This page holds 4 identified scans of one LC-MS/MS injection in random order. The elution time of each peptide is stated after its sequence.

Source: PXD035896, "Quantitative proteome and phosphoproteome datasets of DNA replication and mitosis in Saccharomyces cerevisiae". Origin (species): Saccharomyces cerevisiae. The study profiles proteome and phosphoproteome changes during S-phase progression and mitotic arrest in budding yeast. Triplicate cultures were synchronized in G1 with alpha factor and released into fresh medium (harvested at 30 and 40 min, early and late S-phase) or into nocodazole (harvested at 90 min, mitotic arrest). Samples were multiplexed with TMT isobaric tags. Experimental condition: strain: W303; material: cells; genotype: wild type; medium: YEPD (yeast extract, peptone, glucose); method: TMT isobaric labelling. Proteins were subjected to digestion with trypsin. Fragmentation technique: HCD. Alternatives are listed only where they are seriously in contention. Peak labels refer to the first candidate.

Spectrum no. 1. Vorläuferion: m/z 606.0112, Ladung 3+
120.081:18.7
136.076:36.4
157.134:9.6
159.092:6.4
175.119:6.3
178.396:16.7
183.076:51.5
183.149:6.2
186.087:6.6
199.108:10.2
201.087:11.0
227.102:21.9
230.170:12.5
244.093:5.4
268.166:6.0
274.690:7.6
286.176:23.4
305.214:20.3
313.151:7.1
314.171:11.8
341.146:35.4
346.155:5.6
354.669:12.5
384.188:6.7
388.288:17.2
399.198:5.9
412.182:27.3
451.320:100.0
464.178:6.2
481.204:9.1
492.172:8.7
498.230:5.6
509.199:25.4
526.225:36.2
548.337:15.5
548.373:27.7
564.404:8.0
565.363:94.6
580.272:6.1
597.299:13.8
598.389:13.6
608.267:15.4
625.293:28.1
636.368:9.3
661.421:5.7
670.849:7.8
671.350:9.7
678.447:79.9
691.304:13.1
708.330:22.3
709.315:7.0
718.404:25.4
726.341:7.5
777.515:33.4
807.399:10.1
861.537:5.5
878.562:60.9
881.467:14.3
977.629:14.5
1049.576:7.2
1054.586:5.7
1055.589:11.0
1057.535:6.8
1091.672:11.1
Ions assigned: {"451.320": "y1 +K[TMTpro]", "565.363": "y2 +N", "678.447": "y3 +L", "777.515": "y4 +V", "878.562": "y5 +T", "977.629": "y6 +V", "1091.672": "y7 +N", "201.087": "b2 +[Acetyl]-SA", "314.171": "b3 +I", "548.337": "y2-NH3", "661.421": "y3-NH3", "861.537": "y5-NH3", "183.076": "b2-H2O", "286.176": "a3", "186.087": "internal NA", "199.108": "internal PE-CO", "227.102": "internal PE", "244.093": "internal EN", "341.146": "internal PEN", "399.198": "internal NANV", "412.182": "internal PENA", "526.225": "internal PENAN", "625.293": "internal PENANV", "305.214": "cleaved tag"}
Peptide: [Acetyl]-SAIPENANVTVLNK[TMTpro]
Est. probability: 0.99
Elution time: 37.7 minutes

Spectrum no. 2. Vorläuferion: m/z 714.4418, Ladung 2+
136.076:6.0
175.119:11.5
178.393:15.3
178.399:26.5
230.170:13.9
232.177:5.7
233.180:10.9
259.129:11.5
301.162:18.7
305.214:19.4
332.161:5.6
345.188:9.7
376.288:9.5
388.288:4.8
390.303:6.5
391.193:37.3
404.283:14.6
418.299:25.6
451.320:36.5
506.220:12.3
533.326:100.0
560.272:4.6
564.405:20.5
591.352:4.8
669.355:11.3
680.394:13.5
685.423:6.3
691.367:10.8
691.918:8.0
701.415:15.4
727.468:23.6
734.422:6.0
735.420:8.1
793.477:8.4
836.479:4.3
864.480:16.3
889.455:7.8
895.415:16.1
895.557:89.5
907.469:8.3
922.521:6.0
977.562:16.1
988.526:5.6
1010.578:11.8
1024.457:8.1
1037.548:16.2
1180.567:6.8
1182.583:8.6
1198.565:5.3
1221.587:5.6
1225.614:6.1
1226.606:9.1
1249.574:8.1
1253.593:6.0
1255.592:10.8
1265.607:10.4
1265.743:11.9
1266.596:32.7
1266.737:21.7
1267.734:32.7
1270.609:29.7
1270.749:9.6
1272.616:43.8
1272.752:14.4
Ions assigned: {"451.320": "y1 +K[TMTpro]", "564.405": "y2 +I", "727.468": "y3 +Y", "895.557": "y5 +PA", "1010.578": "y6 +D", "418.299": "b1 +[TMTpro]-L", "533.326": "b2 +D", "701.415": "b4 +PA", "864.480": "b5 +Y", "977.562": "b6 +I", "390.303": "a1", "836.479": "a5", "332.161": "internal PAY", "136.076": "imm Y", "305.214": "cleaved tag"}
Peptide: [TMTpro]-LDPAYIK[TMTpro]
Est. probability: 0.95
Elution time: 31.6 minutes

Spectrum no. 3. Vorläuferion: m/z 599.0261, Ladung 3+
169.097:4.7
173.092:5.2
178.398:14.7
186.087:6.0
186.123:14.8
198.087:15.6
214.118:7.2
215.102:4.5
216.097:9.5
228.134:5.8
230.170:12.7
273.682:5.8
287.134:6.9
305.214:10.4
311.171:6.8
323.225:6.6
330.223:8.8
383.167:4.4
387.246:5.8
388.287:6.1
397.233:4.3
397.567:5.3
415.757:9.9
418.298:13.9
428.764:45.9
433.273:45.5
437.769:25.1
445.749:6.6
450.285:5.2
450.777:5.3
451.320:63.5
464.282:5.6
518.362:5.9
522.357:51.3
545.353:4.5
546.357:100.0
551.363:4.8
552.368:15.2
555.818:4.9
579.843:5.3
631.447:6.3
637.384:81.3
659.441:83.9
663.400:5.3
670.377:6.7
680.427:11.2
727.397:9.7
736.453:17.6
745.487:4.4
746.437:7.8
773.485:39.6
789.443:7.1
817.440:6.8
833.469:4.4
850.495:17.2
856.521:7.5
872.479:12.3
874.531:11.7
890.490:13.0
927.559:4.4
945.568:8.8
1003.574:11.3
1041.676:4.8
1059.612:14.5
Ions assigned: {"451.320": "y1 +K[TMTpro]", "522.357": "y2 +A", "637.384": "y3 +D", "736.453": "y4 +V", "850.495": "y5 +N", "433.273": "b1 +[TMTpro]-Q", "546.357": "b2 +L", "659.441": "b3 +L", "773.485": "b4 +N", "874.531": "b5 +T", "945.568": "b6 +A", "1059.612": "b7 +N", "833.469": "y5-NH3", "856.521": "b5-H2O", "927.559": "b6-H2O", "518.362": "a2", "631.447": "a3", "745.487": "a4", "173.092": "internal TA", "186.087": "internal AN", "186.123": "internal NV-CO", "198.087": "internal NT-H2O", "214.118": "internal NV", "215.102": "internal VD", "216.097": "internal NT", "228.134": "internal LN", "287.134": "internal NTA", "305.214": "cleaved tag"}
Peptide: [TMTpro]-QLLNTANVDAK[TMTpro]
Est. probability: 0.99
Elution time: 26.5 minutes

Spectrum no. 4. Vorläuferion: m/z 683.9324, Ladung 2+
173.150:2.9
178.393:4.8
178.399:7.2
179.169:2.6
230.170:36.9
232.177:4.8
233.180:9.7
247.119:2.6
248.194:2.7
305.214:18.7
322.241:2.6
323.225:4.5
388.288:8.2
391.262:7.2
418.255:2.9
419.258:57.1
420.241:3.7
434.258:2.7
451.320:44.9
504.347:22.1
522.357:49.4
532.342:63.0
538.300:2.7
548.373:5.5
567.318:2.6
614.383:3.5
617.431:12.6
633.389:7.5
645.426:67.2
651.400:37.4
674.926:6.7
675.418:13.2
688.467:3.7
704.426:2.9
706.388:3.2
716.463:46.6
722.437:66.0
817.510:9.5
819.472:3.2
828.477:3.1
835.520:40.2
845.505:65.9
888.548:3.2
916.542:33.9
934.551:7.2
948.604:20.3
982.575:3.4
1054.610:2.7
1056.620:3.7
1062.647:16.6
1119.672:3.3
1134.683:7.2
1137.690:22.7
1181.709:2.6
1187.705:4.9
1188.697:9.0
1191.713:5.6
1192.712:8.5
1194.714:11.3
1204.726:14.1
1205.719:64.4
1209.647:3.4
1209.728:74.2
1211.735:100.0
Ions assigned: {"451.320": "y1 +K[TMTpro]", "522.357": "y2 +A", "651.400": "y3 +E", "722.437": "y4 +A", "835.520": "y5 +L", "948.604": "y6 +L", "419.258": "b1 +[TMTpro]-N", "532.342": "b2 +L", "645.426": "b3 +L", "716.463": "b4 +A", "845.505": "b5 +E", "916.542": "b6 +A", "633.389": "y3-H2O", "704.426": "y4-H2O", "817.510": "y5-H2O", "828.477": "b5-NH3", "391.262": "a1", "504.347": "a2", "617.431": "a3", "688.467": "a4", "888.548": "a6", "674.926": "parent-H2O++", "675.418": "parent-NH3++", "305.214": "cleaved tag"}
Peptide: [TMTpro]-NLLAEAK[TMTpro]
Est. probability: 0.99
Elution time: 25.2 minutes